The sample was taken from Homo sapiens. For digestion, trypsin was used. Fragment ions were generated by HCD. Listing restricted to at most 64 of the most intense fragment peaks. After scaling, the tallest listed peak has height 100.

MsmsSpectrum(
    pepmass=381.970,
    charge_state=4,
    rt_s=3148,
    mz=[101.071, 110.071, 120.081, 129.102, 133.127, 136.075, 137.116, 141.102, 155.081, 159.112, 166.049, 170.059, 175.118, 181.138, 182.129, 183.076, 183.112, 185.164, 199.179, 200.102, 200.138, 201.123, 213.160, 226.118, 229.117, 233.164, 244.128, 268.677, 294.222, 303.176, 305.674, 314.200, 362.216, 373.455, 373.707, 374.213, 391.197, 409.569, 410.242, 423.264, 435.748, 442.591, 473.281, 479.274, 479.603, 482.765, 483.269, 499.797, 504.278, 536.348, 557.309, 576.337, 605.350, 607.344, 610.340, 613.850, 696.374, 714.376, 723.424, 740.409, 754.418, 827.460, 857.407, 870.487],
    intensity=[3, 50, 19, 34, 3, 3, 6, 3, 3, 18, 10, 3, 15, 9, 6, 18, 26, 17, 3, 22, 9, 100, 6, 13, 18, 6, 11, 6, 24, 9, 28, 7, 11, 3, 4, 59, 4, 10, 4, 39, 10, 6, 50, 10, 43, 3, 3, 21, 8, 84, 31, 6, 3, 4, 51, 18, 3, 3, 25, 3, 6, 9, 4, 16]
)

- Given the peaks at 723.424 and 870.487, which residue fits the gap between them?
  For a gap of 147.063, the match is phenylalanine (F), with residue mass 147.068.

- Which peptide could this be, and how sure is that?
  1. AQVLDKFIHVAQR (prob. 0.99)

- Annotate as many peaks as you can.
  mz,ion
175.118,y1
303.176,y2
374.213,y3
473.281,y4
610.340,y5
305.674,y5++
723.424,y6
362.216,y6++
870.487,y7
435.748,y7++
499.797,y8++
557.309,y9++
613.850,y10++
409.569,y10+++
442.591,y11+++
200.102,b2
183.076,b2-NH3
185.164,internal-VL-CO
201.123,internal-LD-CO
213.160,internal-VL
229.117,internal-LD
244.128,internal-DK
391.197,internal-DKF
504.278,internal-LDKF
101.071,imm. Q
110.071,imm. H
120.081,imm. F